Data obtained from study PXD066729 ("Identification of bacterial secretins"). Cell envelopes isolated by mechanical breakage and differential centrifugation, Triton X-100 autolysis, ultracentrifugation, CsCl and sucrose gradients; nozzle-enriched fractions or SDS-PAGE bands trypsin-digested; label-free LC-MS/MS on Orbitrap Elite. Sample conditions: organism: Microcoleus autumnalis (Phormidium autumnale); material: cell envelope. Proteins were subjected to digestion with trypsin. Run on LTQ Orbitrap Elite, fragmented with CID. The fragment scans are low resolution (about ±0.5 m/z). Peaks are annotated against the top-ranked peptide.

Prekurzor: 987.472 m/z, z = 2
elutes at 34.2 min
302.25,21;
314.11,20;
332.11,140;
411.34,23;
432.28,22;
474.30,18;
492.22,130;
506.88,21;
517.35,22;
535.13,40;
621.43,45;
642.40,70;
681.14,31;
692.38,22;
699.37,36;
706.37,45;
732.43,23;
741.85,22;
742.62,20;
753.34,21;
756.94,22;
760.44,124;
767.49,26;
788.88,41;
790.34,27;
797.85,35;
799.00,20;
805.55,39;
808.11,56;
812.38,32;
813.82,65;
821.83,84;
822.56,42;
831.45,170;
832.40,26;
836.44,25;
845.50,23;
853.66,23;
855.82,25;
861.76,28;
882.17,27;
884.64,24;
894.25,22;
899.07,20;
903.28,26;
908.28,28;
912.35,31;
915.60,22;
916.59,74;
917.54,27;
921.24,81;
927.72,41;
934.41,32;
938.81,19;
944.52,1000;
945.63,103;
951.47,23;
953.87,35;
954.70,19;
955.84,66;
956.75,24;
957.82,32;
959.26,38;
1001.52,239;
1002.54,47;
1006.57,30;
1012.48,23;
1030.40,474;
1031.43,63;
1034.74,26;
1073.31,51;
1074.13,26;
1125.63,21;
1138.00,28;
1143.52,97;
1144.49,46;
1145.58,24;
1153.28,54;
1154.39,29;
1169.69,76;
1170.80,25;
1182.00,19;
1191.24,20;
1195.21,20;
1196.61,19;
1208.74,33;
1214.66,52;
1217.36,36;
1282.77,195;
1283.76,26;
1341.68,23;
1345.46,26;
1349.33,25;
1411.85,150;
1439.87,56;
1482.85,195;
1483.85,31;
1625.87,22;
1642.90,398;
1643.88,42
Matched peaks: 332.11: y3, 492.22: y4, 692.38: y6, 805.55: y7, 1030.40: y10, 1143.52: y11, 1214.66: y12, 760.44: b7, 831.45: b8, 944.52: b9, 1001.52: b10, 1169.69: b12, 1282.77: b13, 1411.85: b14, 1482.85: b15, 1642.90: b16, 821.83: b16^2+, 921.24: b18^2+, 474.30: y4-H2O, 1012.48: y10-H2O, 1125.63: y11-H2O, 1196.61: y12-H2O, 517.35: b5-H2O, 1625.87: b16-NH3, 732.43: a7, 916.59: a9, 832.40: b8 isotope, 945.63: b9 isotope, 1002.54: b10 isotope, 1031.43: y10 isotope, 1144.49: y11 isotope, 1170.80: b12 isotope, 1283.76: b13 isotope, 1483.85: b15 isotope, 1643.88: b16 isotope
Proposed peptides:
1) RGFSSPQALGPALEAC[+57.0215]PTD: secure
Modifications: carbamidomethylation on C16 | Calculated monoisotopic mass: 1972.9313 Da | Share of listed intensity explained: 68% | Bond coverage: 10 of 18